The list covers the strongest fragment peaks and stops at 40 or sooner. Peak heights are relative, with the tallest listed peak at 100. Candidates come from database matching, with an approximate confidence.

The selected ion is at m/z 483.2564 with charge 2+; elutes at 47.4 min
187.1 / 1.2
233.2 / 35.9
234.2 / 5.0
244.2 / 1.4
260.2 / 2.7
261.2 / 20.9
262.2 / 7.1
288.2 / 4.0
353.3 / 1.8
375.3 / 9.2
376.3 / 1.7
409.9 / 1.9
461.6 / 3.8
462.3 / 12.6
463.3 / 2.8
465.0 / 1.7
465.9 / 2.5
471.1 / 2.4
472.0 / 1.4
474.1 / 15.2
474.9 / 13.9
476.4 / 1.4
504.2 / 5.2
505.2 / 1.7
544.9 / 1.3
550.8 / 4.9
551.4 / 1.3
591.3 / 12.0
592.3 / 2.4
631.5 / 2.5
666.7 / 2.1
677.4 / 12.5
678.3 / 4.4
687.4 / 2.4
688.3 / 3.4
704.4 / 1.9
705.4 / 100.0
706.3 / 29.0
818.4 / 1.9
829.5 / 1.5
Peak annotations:
- 262.2: y2 +SR
- 462.3: y4 +SL
- 705.4: y6 +NE
- 261.2: b2 +FI
- 504.2: b4 +NE
- 704.4: b6 +SL
- 688.3: y6-NH3
- 233.2: a2
- 375.3: y3 or b3
- 591.3: y5 or b5
- 474.1: p-H2O++
- 463.3: y4 13C
- 505.2: b4 13C
- 706.3: y6 13C
Proposed sequence: FINESLSR (confidence 0.99)
Elemental formula: C42H68N12O14 | Calculated mass: 964.4978 Da | Precursor error: +0.5 ppm | Matched intensity: 75% | Backbone bonds with an ion: 3 of 7 | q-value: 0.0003 | Neutral mass: 964.498 Da

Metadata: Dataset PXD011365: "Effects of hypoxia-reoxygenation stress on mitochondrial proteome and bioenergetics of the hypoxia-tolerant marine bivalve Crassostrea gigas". The specimen is from Magallana gigas. Experimental condition: material: gill mitochondria; extract: phosphoprotein-enriched mitochondrial proteins. The protease here was trypsin. Ion dissociation was performed by CID. Expect fragment mass errors of up to 0.5 m/z.